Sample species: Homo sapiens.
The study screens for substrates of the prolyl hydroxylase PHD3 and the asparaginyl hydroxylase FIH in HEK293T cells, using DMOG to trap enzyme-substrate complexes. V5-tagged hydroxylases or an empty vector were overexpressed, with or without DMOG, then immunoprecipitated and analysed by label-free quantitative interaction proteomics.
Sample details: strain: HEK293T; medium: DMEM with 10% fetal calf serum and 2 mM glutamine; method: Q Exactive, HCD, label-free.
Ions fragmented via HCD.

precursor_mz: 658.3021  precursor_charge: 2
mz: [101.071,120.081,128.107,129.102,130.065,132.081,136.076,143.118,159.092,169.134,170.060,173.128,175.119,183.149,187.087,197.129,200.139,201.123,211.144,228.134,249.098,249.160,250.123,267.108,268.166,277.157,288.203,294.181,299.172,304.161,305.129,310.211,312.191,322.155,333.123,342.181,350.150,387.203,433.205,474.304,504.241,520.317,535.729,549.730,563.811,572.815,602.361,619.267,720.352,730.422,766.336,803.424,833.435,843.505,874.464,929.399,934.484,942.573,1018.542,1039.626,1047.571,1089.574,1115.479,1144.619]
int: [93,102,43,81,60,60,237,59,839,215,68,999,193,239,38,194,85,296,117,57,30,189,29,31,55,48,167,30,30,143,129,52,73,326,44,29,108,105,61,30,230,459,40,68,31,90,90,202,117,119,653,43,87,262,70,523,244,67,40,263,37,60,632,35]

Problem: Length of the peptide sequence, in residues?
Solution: Length: 10 residues.

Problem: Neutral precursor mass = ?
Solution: The value is 1314.590 Da, the product of (m/z − 1.00728) and 2.

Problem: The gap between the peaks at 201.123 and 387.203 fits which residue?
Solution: It works out to 186.080, which fits tryptophan (W) (residue mass 186.079).

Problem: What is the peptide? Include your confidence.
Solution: TVWYFDAEER
Estimated confidence: 0.99

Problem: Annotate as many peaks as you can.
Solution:
imm(F) 120.081
imm(Y) 136.076
imm(W) 159.092
a2 173.128
y1 175.119
b2 201.123
y2 304.161
int WY-CO 322.155
int WY 350.150
b3 387.203
y3 433.205
y4 504.241
y8-NH3 2+ 549.730
y5 619.267
y6 766.336
y7 929.399
y8 1115.479

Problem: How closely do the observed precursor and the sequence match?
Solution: The calculated m/z is 658.3013, so the error is +1.2 ppm.

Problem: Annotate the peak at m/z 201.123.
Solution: Ion: b2. m/z: 201.123. Corresponds to the first 2 residues (TV), charge 1+.